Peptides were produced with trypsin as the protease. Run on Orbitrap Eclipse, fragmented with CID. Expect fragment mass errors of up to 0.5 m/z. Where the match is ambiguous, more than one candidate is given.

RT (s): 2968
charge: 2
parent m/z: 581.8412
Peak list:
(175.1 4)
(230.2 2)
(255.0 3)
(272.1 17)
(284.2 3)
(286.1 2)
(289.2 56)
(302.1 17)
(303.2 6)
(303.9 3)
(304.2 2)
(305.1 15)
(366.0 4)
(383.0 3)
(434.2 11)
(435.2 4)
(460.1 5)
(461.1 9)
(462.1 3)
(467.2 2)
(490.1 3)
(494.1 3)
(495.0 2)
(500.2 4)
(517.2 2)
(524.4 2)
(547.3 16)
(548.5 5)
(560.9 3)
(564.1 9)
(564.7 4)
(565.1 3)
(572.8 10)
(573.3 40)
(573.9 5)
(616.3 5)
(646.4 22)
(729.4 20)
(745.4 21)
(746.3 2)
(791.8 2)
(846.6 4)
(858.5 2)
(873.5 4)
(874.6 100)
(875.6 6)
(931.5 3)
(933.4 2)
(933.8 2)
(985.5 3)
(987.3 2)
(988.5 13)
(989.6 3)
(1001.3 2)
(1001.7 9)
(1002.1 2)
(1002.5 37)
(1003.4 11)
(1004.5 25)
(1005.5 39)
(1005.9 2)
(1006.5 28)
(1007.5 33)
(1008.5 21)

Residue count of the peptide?
The peptide has 7 residues.

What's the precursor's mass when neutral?
In daltons, 1161.668, from (m/z − 1.00728) × 2.

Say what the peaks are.
175.1 y1
289.2 y2
517.2 y4
616.3 y5
729.4 y6
434.2 b1
547.3 b2
646.4 b3
745.4 b4
874.6 b5
988.5 b6
272.1 y2-NH3
500.2 y4-NH3
572.8 prec-H2O 2+
435.2 b1 iso1
548.5 b2 iso1
746.3 b4 iso1
875.6 b5 iso1
989.6 b6 iso1

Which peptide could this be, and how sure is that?
1) (+304.21)-ELVVENR (firm)